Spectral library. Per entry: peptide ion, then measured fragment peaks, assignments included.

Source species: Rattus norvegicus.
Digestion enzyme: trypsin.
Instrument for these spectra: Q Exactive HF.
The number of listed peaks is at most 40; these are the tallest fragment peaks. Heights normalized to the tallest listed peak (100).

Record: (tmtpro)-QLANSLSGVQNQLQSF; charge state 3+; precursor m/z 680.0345
120.081 (45) (immonium F)
166.086 (50) (y_1)
173.128 (8)
184.072 (9) (NS-H2O internal)
202.082 (8) (NS internal)
207.113 (8)
226.082 (12)
243.109 (22) (QN internal)
253.118 (36) (y_2)
354.141 (15)
356.193 (8) (NQL internal)
363.166 (12) (y_3-H2O)
371.167 (12) (QNQ internal)
433.273 (56) (b_1)
451.320 (9)
519.310 (59)
546.357 (77) (b_2)
616.363 (30)
617.394 (84) (b_3)
715.432 (39)
731.438 (50) (b_4)
772.454 (34)
790.474 (11) (a_5)
800.459 (86) (b_5-H2O)
818.469 (94) (b_5)
831.489 (10)
839.475 (14)
841.474 (100)
859.484 (75)
886.531 (8)
913.473 (16)
913.543 (17) (b_6-H2O)
931.553 (23) (b_6)
972.569 (28)
1018.586 (18) (b_7)
1057.591 (19) (b_8-H2O)
1075.608 (26) (b_8)
1085.653 (9)
1154.676 (10)
1174.676 (18) (b_9)
Confidence: almost certain, 99%

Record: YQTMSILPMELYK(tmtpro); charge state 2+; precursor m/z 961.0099
110.071 (5)
120.081 (7)
136.076 (22) (immonium Y)
181.097 (9)
212.103 (5) (QT-H2O internal)
230.114 (4) (QT internal)
230.170 (7)
233.096 (4) (TM internal)
275.103 (5) (b_2-NH3)
292.129 (22) (b_2)
302.117 (8) (TMS-H2O internal)
305.215 (6) (whole tag)
314.153 (4)
320.128 (4) (TMS internal)
323.225 (5)
358.143 (8) (PME internal)
370.107 (10)
375.167 (12) (b_3-H2O)
393.177 (12) (b_3)
415.201 (7)
441.144 (9)
451.320 (30) (y_1)
471.227 (7) (LPME internal)
508.341 (4)
557.272 (5)
575.283 (5)
593.239 (4) (b_5-H2O)
614.383 (28) (y_2)
706.324 (4) (b_6-H2O)
727.468 (18) (y_3)
855.442 (4)
856.510 (12) (y_4)
987.552 (7) (y_5)
1066.594 (4) (y_6-H2O)
1084.604 (100) (y_6)
1197.688 (23) (y_7)
1391.789 (6)
1397.809 (4) (y_9)
1554.850 (4)
1920.124 (5)
Confidence: almost certain, 99%